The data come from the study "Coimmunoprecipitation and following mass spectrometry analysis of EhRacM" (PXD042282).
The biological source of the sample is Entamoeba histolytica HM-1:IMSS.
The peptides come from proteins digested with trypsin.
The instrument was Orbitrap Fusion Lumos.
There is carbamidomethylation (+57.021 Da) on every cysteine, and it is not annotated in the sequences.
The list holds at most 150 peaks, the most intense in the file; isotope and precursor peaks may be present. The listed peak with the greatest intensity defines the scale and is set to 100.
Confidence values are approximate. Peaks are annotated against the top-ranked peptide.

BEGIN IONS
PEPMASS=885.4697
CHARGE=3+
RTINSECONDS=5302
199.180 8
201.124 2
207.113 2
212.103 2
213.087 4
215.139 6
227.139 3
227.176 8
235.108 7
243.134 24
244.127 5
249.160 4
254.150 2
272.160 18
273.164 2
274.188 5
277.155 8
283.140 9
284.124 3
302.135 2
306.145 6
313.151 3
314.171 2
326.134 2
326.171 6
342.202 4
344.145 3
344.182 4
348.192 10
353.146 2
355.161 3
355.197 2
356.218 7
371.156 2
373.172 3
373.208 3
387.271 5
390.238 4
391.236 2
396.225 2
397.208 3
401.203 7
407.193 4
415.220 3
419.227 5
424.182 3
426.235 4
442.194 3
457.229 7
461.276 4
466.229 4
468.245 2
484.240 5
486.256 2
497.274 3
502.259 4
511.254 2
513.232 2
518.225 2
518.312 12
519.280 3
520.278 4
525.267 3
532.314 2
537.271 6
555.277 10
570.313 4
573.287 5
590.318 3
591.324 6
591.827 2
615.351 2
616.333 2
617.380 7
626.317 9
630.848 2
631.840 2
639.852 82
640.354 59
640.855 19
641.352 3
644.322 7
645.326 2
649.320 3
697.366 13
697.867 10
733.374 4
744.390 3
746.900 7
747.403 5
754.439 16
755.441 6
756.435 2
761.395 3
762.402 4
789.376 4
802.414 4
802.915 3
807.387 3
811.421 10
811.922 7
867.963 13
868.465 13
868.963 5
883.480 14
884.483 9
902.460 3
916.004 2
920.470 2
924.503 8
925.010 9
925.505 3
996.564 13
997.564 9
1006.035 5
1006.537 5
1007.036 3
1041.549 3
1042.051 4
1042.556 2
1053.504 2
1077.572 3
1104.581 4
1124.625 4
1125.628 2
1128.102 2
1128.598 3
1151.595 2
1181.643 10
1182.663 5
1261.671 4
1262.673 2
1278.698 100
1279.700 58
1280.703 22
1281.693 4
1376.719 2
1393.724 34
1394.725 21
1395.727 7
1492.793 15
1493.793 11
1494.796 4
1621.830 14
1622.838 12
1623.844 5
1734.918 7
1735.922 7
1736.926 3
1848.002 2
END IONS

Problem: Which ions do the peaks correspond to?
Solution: 199.18 -> internal-LL-CO, 207.11 -> internal-AY-CO, 213.09 -> internal-DP, 215.14 -> internal-LE-CO, 227.18 -> internal-LL, 235.11 -> internal-AY, 243.13 -> internal-LE, 244.13 -> internal-TAA, 249.16 -> internal-YL-CO, 254.15 -> b3-H2O, 272.16 -> b3, 273.16 -> b3 13C, 274.19 -> y2, 277.16 -> internal-YL, 283.14 -> internal-PGQ, 284.12 -> internal-ETA-H2O, 302.14 -> internal-ETA, 306.15 -> internal-AAY, 314.17 -> internal-ALE, 326.13 -> internal-EVD-H2O, 326.17 -> internal-LET-H2O, 342.20 -> internal-LEV, 344.15 -> internal-EVD, 344.18 -> internal-LET, 348.19 -> internal-AYL, 356.22 -> internal-LLE, 373.17 -> internal-ETAA, 373.21 -> a4, 387.27 -> y3, 390.24 -> internal-YLL, 396.23 -> internal-PGQL, 401.20 -> b4, 407.19 -> internal-TAAY, 415.22 -> internal-ALET, 419.23 -> internal-AAYL, 457.23 -> internal-LEVD, 461.28 -> internal-AYLL, 484.24 -> b5-H2O, 518.31 -> y4, 519.28 -> internal-YLLE, 525.27 -> internal-PGQLE, 555.28 -> b6-H2O, 573.29 -> b6, 591.32 -> y10++, 591.83 -> y10++ 13C, 616.33 -> a7, 617.38 -> y5, 626.32 -> b7-H2O, 630.85 -> y11-H2O++, 639.85 -> y11++, 640.35 -> y11++ 13C, 640.86 -> y11++ 13C2, 641.35 -> y11++ 13C3, 644.32 -> b7, 645.33 -> b7 13C, 697.37 -> y12++, 697.87 -> y12++ 13C, 746.90 -> y13++, 747.40 -> y13++ 13C, 754.44 -> y6, 755.44 -> y6 13C, 789.38 -> b8-H2O, 802.41 -> y14-H2O++, 802.92 -> y14-H2O++ 13C, 807.39 -> b8, 811.42 -> y14++, 811.92 -> y14++ 13C, 867.96 -> y15++, 868.47 -> y15++ 13C, 868.96 -> y15++ 13C2, 883.48 -> y7, 884.48 -> y7 13C, 902.46 -> b9-H2O, 920.47 -> b9, 924.50 -> y16++, 925.01 -> y16++ 13C, 925.51 -> y16++ 13C2, 996.56 -> y8, 997.56 -> y8 13C, 1006.04 -> y17++, 1006.54 -> y17++ 13C, 1007.04 -> y17++ 13C2, 1041.55 -> y18++, 1042.05 -> y18++ 13C, 1042.56 -> y18++ 13C2, 1124.63 -> y9, 1125.63 -> y9 13C, 1181.64 -> y10, 1261.67 -> b12, 1262.67 -> b12 13C, 1278.70 -> y11, 1279.70 -> y11 13C, 1280.70 -> y11 13C2, 1393.72 -> y12, 1394.73 -> y12 13C, 1395.73 -> y12 13C2, 1492.79 -> y13, 1493.79 -> y13 13C, 1494.80 -> y13 13C2, 1621.83 -> y14, 1622.84 -> y14 13C, 1623.84 -> y14 13C2, 1734.92 -> y15, 1735.92 -> y15 13C, 1736.93 -> y15 13C2, 1848.00 -> y16

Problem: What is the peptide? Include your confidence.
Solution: SALETAAYLLEVDPGQLEHVMLVR (99%)

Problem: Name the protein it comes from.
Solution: Unconventional myosin IB (EHI_110810, C4LUC7), residues 314 to 337.

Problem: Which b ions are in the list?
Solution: b3, b4, b6, b7, b8, b9 and b12.